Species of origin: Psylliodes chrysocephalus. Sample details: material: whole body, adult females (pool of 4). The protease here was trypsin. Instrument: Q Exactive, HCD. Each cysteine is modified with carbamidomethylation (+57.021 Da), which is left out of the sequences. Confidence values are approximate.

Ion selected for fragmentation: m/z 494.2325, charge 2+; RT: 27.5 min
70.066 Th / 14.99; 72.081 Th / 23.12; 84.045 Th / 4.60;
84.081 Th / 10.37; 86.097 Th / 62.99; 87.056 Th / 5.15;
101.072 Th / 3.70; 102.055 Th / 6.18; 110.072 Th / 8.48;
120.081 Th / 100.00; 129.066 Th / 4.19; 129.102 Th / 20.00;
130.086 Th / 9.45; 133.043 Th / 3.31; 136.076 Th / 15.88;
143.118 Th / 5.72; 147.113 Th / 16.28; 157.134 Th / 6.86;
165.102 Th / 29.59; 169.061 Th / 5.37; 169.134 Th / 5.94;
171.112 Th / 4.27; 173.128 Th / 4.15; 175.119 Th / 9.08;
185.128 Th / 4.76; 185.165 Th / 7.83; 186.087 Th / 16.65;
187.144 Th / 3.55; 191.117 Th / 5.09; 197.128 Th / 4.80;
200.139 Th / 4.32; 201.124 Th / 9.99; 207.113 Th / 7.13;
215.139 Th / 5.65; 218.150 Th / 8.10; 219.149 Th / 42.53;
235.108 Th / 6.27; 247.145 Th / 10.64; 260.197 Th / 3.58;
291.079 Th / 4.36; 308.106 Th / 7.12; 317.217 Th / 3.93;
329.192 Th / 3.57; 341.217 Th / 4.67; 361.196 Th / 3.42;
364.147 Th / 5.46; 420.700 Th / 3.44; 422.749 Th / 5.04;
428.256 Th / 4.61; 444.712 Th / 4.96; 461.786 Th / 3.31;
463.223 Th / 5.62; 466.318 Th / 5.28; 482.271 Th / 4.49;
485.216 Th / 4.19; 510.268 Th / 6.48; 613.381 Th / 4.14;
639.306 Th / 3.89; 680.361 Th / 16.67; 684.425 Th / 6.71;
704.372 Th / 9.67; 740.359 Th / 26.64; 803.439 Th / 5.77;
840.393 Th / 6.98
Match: FCSFEVAK - 99%
Matched intensity: 37%
Bond coverage: 5 of 7
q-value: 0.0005
From protein: PDZ GRASP-type domain-containing protein (PSYICH_LOCUS8439, A0A9P0CYC2)
Position in protein: 102-109
Organism: Psylliodes chrysocephalus
Precursor neutral mass: 986.450 Da
Peak identities:
70.066 Th / 14.99 <?>; 72.081 Th / 23.12 <imm. V>; 84.045 Th / 4.60 <imm. E-H2O>;
84.081 Th / 10.37 <imm. K-NH3>; 86.097 Th / 62.99 <?>; 87.056 Th / 5.15 <?>;
101.072 Th / 3.70 <?>; 102.055 Th / 6.18 <imm. E>; 110.072 Th / 8.48 <?>;
120.081 Th / 100.00 <imm. F>; 129.066 Th / 4.19 <?>; 129.102 Th / 20.00 <y1-H2O>;
130.086 Th / 9.45 <y1-NH3>; 133.043 Th / 3.31 <imm. C(cam)>; 136.076 Th / 15.88 <?>;
143.118 Th / 5.72 <?>; 147.113 Th / 16.28 <y1>; 157.134 Th / 6.86 <?>;
165.102 Th / 29.59 <?>; 169.061 Th / 5.37 <?>; 169.134 Th / 5.94 <?>;
171.112 Th / 4.27 <?>; 173.128 Th / 4.15 <?>; 175.119 Th / 9.08 <?>;
185.128 Th / 4.76 <?>; 185.165 Th / 7.83 <?>; 186.087 Th / 16.65 <?>;
187.144 Th / 3.55 <?>; 191.117 Th / 5.09 <?>; 197.128 Th / 4.80 <?>;
200.139 Th / 4.32 <y2-H2O>; 201.124 Th / 9.99 <y2-NH3>; 207.113 Th / 7.13 <?>;
215.139 Th / 5.65 <?>; 218.150 Th / 8.10 <y2>; 219.149 Th / 42.53 <?>;
235.108 Th / 6.27 <?>; 247.145 Th / 10.64 <?>; 260.197 Th / 3.58 <?>;
291.079 Th / 4.36 <?>; 308.106 Th / 7.12 <b2>; 317.217 Th / 3.93 <y3>;
329.192 Th / 3.57 <?>; 341.217 Th / 4.67 <?>; 361.196 Th / 3.42 <?>;
364.147 Th / 5.46 <?>; 420.700 Th / 3.44 <y7++>; 422.749 Th / 5.04 <?>;
428.256 Th / 4.61 <?>; 444.712 Th / 4.96 <?>; 461.786 Th / 3.31 <?>;
463.223 Th / 5.62 <?>; 466.318 Th / 5.28 <?>; 482.271 Th / 4.49 <?>;
485.216 Th / 4.19 <?>; 510.268 Th / 6.48 <?>; 613.381 Th / 4.14 <?>;
639.306 Th / 3.89 <?>; 680.361 Th / 16.67 <y6>; 684.425 Th / 6.71 <?>;
704.372 Th / 9.67 <?>; 740.359 Th / 26.64 <?>; 803.439 Th / 5.77 <?>;
840.393 Th / 6.98 <y7>